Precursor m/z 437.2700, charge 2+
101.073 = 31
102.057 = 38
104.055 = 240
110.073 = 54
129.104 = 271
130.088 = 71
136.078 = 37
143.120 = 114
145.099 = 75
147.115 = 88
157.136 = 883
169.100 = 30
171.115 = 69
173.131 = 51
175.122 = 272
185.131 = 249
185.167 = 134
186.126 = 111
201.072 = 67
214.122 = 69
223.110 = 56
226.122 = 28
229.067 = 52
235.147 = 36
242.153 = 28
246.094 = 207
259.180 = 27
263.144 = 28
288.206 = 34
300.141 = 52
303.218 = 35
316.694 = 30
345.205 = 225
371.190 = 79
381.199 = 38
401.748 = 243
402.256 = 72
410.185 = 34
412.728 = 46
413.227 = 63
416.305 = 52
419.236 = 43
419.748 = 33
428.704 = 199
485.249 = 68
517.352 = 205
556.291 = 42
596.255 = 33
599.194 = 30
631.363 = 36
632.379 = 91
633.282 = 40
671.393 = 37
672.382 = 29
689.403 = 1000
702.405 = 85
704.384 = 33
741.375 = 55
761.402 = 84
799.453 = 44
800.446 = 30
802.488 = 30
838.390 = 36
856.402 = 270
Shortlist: {"ALGDTIKR": "good, 90%"}
Mods: none
Chemical formula: C37H68N12O12
Calculated monoisotopic mass: 872.5080 Da
Error: +20.0 ppm
Share of listed intensity explained: 52%
Cleavages seen: 7 of 7
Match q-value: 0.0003
Neutral mass: 872.525 Da
Fragment annotation: 175.122 y1 +R; 303.218 y2 +K; 416.305 y3 +I; 517.352 y4 +T; 259.180 y4++; 632.379 y5 +D; 316.694 y5++; 689.403 y6 +G; 345.205 y6++; 802.488 y7 +L; 401.748 y7++; 185.131 b2 +AL; 242.153 b3 +G; 671.393 y6-H2O; 672.382 y6-NH3; 157.136 a2; 143.120 int LG-CO; 171.115 int LG

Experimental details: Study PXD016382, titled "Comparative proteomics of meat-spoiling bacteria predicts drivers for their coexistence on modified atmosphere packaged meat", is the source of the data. Sample conditions: material: bacterial cells; medium: meat simulation medium; time: exponential growth phase. Cleavage enzyme: trypsin. Mass spectrometer Q Exactive HF-X, fragmentation HCD.